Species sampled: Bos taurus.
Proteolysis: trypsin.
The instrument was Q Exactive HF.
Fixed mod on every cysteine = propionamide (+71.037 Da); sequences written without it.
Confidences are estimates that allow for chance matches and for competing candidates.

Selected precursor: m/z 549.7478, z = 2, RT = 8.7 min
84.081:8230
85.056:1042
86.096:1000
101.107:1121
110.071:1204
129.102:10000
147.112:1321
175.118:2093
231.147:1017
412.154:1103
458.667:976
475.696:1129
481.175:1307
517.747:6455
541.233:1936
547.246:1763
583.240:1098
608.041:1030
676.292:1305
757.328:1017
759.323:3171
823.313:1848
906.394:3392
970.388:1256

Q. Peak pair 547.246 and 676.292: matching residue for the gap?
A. Observed 129.046, residue mass 129.043, matched to glutamate (E).

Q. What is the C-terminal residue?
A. The residue is arginine (R).

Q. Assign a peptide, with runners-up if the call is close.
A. KFM[Oxidation]EENER
Estimated confidence: near certain
Also possible: nothing close

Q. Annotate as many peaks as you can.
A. 84.081 is immonium K-NH3; 517.747 is prec-CH4SO++; 906.394 is y7-CH4SO; 759.323 is y6-CH4SO; 175.118 is y1; 541.233 is prec-NH3++; 823.313 is y6; 547.246 is y4; 676.292 is y5; 970.388 is y7; 101.107 is a1

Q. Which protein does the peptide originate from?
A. B-cell receptor-associated protein 29 (BCAP29, Q32KL9), residues 150 to 157.

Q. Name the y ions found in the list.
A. y1, y4, y5, y6 and y7.

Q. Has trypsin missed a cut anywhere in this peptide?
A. 1, located after K1.